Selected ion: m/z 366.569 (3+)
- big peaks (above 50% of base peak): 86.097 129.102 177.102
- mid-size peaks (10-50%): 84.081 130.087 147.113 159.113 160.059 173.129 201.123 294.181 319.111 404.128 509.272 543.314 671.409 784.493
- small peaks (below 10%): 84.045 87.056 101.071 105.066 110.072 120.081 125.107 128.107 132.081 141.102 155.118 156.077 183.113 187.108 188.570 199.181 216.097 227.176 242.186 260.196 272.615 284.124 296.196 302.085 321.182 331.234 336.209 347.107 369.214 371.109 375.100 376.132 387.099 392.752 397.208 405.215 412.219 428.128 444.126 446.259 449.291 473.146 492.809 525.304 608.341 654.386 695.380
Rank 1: LSIIKPDALK
Estimated probability: 0.99
PTMs: none
Formula: C51H92N12O14
Source protein: Nucleoside diphosphate kinase (ndk, P56075)
Residues: 6-15
Protein's organism: Helicobacter pylori
Precursor neutral mass: 1096.685 Da
Cleavage: one end was not made by the enzyme
Identified fragments: 147.11 = y1 +K, 260.20 = y2 +L, 331.23 = y3 +A, 446.26 = y4 +D, 543.31 = y5 +P, 671.41 = y6 +K, 336.21 = y6 2+, 784.49 = y7 +I, 392.75 = y7 2+, 449.29 = y8 2+ +I, 492.81 = y9 2+ +S, 201.12 = b2 +LS, 129.10 = y1-H2O, 130.09 = y1-NH3, 242.19 = y2-H2O, 525.30 = y5-H2O, 654.39 = y6-NH3, 183.11 = b2-H2O, 296.20 = b3-H2O, 173.13 = a2, 199.18 = internal-II-CO, 227.18 = internal-II, 284.12 = internal-PDA, 397.21 = internal-PDAL, 412.22 = internal-KPDA, 84.08 = imm(K-NH3), 86.10 = imm(L/I)

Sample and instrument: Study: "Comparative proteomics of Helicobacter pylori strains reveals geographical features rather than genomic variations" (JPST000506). Sample conditions: organism: Helicobacter pylori. Protein cleavage by trypsin.